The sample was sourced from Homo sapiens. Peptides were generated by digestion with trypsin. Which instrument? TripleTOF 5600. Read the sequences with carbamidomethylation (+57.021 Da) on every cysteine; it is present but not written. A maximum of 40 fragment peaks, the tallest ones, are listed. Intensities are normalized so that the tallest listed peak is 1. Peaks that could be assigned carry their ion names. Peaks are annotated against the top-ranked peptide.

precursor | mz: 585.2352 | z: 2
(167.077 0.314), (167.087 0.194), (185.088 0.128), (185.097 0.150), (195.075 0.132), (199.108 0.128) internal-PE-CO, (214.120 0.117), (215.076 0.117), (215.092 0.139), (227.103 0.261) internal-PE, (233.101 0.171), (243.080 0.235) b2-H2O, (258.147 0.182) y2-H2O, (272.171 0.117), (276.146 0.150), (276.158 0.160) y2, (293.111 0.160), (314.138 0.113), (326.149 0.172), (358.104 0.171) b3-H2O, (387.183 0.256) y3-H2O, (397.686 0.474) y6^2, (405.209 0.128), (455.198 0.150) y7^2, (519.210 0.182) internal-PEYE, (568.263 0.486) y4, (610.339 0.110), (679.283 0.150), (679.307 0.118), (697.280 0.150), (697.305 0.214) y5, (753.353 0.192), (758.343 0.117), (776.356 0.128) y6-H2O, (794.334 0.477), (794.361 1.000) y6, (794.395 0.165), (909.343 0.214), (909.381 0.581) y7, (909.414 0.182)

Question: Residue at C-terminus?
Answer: Lysine, symbol K.

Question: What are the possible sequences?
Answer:
- EMDPEYEEK | 99%

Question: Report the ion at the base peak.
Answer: The peak at m/z 794.361 is the ion y6, which here means the last 6 residues (PEYEEK), charge 1+.

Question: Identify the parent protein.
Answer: SWI/SNF-related matrix-associated actin-dependent regulator of chromatin subfamily A member 1 (SMARCA1, P28370), residues 78 to 86.